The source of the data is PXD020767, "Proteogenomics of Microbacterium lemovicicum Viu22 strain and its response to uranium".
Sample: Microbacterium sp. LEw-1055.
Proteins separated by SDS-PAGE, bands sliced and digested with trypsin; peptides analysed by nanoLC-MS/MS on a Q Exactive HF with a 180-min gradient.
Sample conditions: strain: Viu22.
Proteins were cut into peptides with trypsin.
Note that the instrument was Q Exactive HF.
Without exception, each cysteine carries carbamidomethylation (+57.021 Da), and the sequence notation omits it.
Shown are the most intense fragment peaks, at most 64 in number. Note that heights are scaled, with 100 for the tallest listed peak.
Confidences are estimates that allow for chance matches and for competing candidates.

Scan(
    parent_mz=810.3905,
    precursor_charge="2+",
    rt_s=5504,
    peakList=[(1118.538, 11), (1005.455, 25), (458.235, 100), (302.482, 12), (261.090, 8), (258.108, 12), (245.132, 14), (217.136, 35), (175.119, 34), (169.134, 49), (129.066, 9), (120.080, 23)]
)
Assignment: LMEQLGFLDDPADR (confidence 90%)
Modifications: none; Chemical formula: C70H110N18O24S; Calculated monoisotopic mass: 1618.7661 Da; Precursor mass error: +0.2 ppm; Matched intensity: 79%; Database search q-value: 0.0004
Labelled peaks: 120.080: imm F; 175.119: y1; 217.136: a2; 245.132: b2; 258.108: EQ internal; 261.090: ME internal; 458.235: y4; 1005.455: y9; 1118.538: y10